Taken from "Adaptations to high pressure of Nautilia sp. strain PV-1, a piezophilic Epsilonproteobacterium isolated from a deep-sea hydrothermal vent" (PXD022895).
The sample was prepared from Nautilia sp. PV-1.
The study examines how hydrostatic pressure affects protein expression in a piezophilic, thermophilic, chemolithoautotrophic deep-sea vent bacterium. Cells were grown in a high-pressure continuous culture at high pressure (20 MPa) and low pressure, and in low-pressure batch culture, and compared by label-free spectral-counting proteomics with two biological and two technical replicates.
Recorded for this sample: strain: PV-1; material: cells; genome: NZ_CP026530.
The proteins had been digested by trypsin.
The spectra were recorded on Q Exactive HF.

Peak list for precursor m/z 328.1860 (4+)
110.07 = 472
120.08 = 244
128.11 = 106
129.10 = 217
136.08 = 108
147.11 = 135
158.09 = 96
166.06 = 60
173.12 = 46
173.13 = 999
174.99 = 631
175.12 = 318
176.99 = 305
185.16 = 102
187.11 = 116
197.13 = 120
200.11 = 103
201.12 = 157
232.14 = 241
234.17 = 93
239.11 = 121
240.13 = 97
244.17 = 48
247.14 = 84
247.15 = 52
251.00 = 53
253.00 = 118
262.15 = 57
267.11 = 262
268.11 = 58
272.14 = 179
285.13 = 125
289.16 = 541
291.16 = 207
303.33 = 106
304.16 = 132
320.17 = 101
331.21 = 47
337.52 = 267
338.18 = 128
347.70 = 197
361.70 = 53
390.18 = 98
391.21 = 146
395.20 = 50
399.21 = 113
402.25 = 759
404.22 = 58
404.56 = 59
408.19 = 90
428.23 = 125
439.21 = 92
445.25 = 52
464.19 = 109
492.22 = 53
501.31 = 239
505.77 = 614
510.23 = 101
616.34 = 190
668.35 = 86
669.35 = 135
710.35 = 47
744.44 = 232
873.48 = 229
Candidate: VSIHEKDVLNR
Reliability: high
PTMs: none | Formula: C56H96N18O18 | Calculated mass: 1308.7150 Da | Explained intensity: 43% | From protein: Mg2+/Co2+ transport protein (NAMH_0244, B9L7R1)
Matched peaks: 110.07 (H immonium), 158.09 (y1-NH3), 175.12 (y1), 187.11 (b2), 272.14 (y2-NH3), 289.16 (y2), 320.17 (internal-SIH-H2O), 337.52 (y8³⁺), 338.18 (internal-SIH), 347.70 (b6²⁺), 395.20 (internal-HEK), 402.25 (y3), 404.22 (y10³⁺), 404.56 (y10³⁺ M+1), 501.31 (y4), 505.77 (y8²⁺), 510.23 (internal-HEKD), 616.34 (y5), 744.44 (y6), 873.48 (y7)